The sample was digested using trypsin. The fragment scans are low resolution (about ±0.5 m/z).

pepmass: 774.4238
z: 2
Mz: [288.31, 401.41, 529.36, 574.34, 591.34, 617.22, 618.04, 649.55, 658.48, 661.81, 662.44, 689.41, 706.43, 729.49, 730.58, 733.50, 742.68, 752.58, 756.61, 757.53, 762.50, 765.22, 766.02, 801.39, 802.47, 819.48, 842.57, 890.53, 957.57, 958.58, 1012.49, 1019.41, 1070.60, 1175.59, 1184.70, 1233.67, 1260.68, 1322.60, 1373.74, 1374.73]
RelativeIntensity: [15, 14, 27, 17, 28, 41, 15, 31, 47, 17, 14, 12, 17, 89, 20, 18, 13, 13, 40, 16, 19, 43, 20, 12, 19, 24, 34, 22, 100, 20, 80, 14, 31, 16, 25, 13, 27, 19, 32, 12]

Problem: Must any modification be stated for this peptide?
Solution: None to report.

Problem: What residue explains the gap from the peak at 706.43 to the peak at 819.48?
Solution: The gap equals 113.05 and corresponds to leucine or isoleucine (L/I), which has a residue mass of 113.08.

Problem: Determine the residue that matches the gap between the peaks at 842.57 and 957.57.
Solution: The gap is 115.00, which matches aspartate (D), residue mass 115.03.

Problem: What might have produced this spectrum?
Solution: SYLNLDIAEQLIR
Certainty: confident

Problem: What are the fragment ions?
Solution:
288.31: y2
401.41: y3
529.36: y4
574.34: b5-NH3
591.34: b5
649.55: y11 2+
658.48: y5
689.41: b6-NH3
706.43: b6
729.49: y6
730.58: y6 iso1
765.22: precursor-H2O 2+
801.39: b7-H2O
802.47: b7-NH3
819.48: b7
842.57: y7
890.53: b8
957.57: y8
958.58: y8 iso1
1019.41: b9
1070.60: y9
1184.70: y10
1260.68: b11
1373.74: b12
1374.73: b12 iso1